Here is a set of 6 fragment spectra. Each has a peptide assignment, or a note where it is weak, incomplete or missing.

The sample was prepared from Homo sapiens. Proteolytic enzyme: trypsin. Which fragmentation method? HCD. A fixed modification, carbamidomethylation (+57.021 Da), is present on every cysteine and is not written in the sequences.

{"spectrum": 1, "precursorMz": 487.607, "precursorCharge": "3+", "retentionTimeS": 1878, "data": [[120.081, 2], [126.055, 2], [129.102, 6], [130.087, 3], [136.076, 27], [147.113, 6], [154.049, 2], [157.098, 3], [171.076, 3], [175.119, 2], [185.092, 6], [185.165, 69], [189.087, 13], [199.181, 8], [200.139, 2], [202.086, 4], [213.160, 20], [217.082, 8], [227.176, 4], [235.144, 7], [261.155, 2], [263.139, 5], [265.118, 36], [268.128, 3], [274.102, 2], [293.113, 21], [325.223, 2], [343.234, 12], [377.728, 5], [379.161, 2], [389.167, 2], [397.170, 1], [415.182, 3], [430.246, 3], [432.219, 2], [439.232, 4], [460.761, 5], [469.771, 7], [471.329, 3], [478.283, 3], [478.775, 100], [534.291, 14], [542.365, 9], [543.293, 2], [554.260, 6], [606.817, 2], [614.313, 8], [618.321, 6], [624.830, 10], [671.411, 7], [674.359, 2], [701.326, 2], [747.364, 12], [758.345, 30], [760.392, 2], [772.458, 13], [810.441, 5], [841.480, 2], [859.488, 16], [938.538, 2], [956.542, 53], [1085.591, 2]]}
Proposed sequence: LVYEPSTQ[+0.9840]AKPVK
Match confidence: 99%
Other possibilities: none close
Backbone bonds with an ion: 11 of 12
Source protein: RWD domain-containing protein 2A (RWDD2A, Q9UIY3)
Location: 140-152
Identified fragments:
y1-H2O	129.102
y1-NH3	130.087
imm. Y	136.076
y1	147.113
int. PS-CO	157.098
int. ST-H2O	171.076
int. PS	185.092
a2	185.165
int. ST	189.087
int. AK	200.139
b2	213.160
int. VY-CO	235.144
int. VY	263.139
int. YE-CO	265.118
int. YE	293.113
y3-H2O	325.223
y3	343.234
y7-H2O^2	377.728
int. STQ[+0.9840]A	389.167
int. EPST	415.182
y8^2	430.246
y9-H2O^2	469.771
y4	471.329
y9^2	478.775
y10-H2O^2	534.291
y5	542.365
y10^2	543.293
int. PSTQ[+0.9840]AK	614.313
y11^2	624.830
y6	671.411
y12^2	674.359
y7	772.458
y8-H2O	841.480
y8	859.488
y9-H2O	938.538
y9	956.542
y10	1085.591

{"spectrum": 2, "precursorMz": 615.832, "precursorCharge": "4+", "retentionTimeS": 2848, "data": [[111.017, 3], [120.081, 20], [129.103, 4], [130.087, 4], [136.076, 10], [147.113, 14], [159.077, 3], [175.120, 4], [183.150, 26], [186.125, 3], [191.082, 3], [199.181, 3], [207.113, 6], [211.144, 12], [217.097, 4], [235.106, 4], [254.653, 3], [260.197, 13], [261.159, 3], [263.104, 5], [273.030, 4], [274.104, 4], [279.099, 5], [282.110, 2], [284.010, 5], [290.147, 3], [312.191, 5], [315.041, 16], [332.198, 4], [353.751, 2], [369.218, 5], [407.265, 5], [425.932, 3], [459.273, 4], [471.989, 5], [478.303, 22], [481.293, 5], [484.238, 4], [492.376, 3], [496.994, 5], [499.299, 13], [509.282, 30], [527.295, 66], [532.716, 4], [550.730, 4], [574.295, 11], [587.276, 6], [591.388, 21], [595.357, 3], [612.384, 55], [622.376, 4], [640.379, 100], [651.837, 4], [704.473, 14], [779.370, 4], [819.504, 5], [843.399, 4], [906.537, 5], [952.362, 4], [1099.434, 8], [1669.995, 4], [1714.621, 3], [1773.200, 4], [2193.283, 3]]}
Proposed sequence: RPVSSIPLTGDSQTDSDIIAFIK
Match confidence: 99%
Other possibilities: none close
Backbone bonds with an ion: 11 of 22
Source protein: Kinesin-like protein KIF6 (KIF6, Q6ZMV9)
Location: 778-800
Identified fragments:
imm. F	120.081
y1-H2O	129.103
y1-NH3	130.087
y1	147.113
int. TG	159.077
int. IP-CO	183.150
int. IP	211.144
y2	260.197
int. FI	261.159
int. TGD	274.104
int. PLT	312.191
int. IAF	332.198
b7^2	369.218
y3	407.265
y4	478.303
int. PLTGD	484.238
a5	499.299
b5-H2O	509.282
b5	527.295
y5	591.388
a6	612.384
b6	640.379
y6	704.473
y7	819.504
y8	906.537

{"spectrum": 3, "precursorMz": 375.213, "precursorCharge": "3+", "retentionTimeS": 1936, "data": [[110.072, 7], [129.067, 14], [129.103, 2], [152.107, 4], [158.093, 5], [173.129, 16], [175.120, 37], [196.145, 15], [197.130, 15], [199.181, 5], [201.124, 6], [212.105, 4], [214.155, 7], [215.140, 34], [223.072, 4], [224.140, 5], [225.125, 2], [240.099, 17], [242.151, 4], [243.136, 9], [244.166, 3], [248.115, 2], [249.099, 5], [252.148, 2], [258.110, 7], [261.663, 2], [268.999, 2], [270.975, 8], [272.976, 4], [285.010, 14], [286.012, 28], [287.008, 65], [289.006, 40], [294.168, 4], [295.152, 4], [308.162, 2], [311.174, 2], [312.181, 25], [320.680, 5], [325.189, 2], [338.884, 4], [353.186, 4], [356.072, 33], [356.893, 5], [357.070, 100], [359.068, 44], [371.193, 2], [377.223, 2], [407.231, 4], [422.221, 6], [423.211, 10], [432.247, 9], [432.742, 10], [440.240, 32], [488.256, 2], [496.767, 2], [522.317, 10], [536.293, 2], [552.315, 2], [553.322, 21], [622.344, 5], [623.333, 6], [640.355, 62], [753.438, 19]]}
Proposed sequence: LEQLSLQHR
Match confidence: 99%
Other possibilities: none close
Backbone bonds with an ion: 7 of 8
Source protein: Dynein regulatory complex subunit 2 (CCDC65, Q8IXS2)
Location: 413-421
Identified fragments:
imm. H	110.072
y1-NH3	158.093
y1	175.120
y3-NH3^2	212.105
a2	215.140
b2-H2O	225.125
b2	243.136
y2-H2O	294.168
y2-NH3	295.152
y2	312.181
y5^2	320.680
b3-H2O	353.186
b3	371.193
y6^2	377.223
y3-NH3	423.211
y7-H2O^2	432.247
y7-NH3^2	432.742
y3	440.240
y8-H2O^2	496.767
y4-NH3	536.293
y4	553.322
y5-H2O	622.344
y5-NH3	623.333
y5	640.355
y6	753.438

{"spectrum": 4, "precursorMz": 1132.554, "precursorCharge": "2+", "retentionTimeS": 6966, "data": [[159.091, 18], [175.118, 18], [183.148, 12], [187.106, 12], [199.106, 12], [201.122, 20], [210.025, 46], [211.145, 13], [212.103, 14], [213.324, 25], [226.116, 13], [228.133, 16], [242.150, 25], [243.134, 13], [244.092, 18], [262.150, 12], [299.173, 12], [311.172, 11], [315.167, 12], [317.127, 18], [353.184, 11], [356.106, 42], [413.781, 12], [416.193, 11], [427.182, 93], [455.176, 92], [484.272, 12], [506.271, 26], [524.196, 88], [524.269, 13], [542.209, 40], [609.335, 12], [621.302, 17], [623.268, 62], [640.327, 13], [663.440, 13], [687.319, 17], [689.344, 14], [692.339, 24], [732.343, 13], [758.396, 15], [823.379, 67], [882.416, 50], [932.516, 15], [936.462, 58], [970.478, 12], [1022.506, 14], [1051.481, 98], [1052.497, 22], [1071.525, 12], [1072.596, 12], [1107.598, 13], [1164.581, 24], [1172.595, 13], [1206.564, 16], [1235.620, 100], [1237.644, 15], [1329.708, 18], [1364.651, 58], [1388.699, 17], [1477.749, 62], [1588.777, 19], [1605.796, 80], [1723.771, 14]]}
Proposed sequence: QEDVSVQLEALDIMADMLSR as its M+1 isotope
Match confidence: 90%
Other possibilities: none close
Backbone bonds with an ion: 13 of 19
Source protein: Cullin-associated NEDD8-dissociated protein 1 (CAND1, Q86VP6)
Location: 145-164
Identified fragments:
y1	175.118
int. VS	187.106
int. LS	201.122
int. VQ	228.133
int. QL	242.150
int. LE	243.134
y2	262.150
int. SVQ	315.167
b3-NH3	356.106
b4-NH3	455.176
y4	506.271
b5-NH3	542.209
y5	621.302
y6	692.339
y7	823.379
b8-NH3	882.416
y8	936.462
y9	1051.481
y10	1164.581
y11	1235.620
y12	1364.651
y13	1477.749
y14-NH3	1588.777
y14	1605.796

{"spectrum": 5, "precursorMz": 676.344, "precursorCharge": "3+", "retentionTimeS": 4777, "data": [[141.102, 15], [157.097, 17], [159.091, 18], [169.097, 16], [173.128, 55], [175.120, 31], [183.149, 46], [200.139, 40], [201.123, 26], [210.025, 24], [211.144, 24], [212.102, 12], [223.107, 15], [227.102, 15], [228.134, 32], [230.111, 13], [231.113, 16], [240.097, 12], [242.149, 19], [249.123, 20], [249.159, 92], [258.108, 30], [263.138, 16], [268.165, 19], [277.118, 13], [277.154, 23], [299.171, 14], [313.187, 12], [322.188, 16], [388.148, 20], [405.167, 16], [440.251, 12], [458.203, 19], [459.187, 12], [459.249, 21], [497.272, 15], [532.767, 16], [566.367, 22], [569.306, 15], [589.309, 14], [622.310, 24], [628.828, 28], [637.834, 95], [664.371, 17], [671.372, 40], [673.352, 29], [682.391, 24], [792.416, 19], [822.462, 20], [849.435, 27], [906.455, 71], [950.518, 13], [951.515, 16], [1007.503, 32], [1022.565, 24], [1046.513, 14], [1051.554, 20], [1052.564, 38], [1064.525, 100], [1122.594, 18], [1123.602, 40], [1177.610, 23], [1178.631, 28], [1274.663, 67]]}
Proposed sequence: YLQEFAPLGTGGGLYHFR as its M+1 isotope
Match confidence: 90%
Other possibilities: none close
Backbone bonds with an ion: 13 of 17
Source protein: Mannose-1-phosphate guanylyltransferase regulatory subunit alpha (GMPPA, Q96IJ6)
Location: 82-99
Identified fragments:
int. AP-CO	141.102
int. AP	169.097
y1	175.120
int. PL-CO	183.149
int. PL	211.144
int. GGL	228.134
int. QE-CO	230.111
int. QE-H2O	240.097
int. LQ	242.149
int. EF-CO	249.123
a2	249.159
int. QE	258.108
int. PLG	268.165
int. EF	277.118
b2	277.154
y2	322.188
y3	459.249
y10^2	532.767
y11^2	589.309
y4	622.310
y12-H2O^2	628.828
y12^2	637.834
y13^2	673.352
y6	792.416
y7	849.435
y8	906.455
y9	1007.503
y10-H2O	1046.513
y10	1064.525
y12	1274.663

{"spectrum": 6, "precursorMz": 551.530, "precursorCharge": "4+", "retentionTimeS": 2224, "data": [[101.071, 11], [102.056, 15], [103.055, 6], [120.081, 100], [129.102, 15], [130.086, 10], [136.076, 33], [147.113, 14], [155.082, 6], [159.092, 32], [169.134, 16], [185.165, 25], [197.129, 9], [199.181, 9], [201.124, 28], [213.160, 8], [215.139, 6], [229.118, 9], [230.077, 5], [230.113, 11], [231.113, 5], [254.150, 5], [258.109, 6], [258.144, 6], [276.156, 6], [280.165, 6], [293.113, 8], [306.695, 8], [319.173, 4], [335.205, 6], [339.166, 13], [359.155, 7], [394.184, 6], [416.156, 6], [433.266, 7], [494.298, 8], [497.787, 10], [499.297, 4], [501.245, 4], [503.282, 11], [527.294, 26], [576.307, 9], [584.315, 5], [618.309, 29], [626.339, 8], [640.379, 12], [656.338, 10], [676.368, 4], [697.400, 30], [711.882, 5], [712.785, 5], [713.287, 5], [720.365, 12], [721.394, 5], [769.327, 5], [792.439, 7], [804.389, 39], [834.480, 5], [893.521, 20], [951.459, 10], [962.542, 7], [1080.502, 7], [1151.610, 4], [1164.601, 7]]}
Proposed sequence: LREQLGPVTQEFWDNLEK as its M+1 isotope
Match confidence: 50%
Other possibilities: LREQLGPVTQ[+0.9840]EFWDNLEK (confidence 40%)
Deamidation and a 13C precursor both add about 1 Da.
Source protein: Apolipoprotein A-I (APOA1, P02647)
Location: 84-101
Identified fragments (best match):
imm. Q	101.071
imm. E	102.056
imm. F	120.081
y1-H2O	129.102
y1-NH3	130.086
y1	147.113
int. GP	155.082
imm. W	159.092
int. PV-CO	169.134
int. PV	197.129
int. VT	201.124
int. DN	230.077
int. TQ	230.113
int. GPV	254.150
int. EQ	258.109
y2-H2O	258.144
y2	276.156
int. TQE	359.155
y6-NH3^2	394.184
int. WDN	416.156
b9^2	497.787
a4	499.297
y4	503.282
b4	527.294
y5	618.309
b11^2	626.339
b5	640.379
b6	697.400
y6	804.389
b8	893.521
y7	951.459
y8	1080.502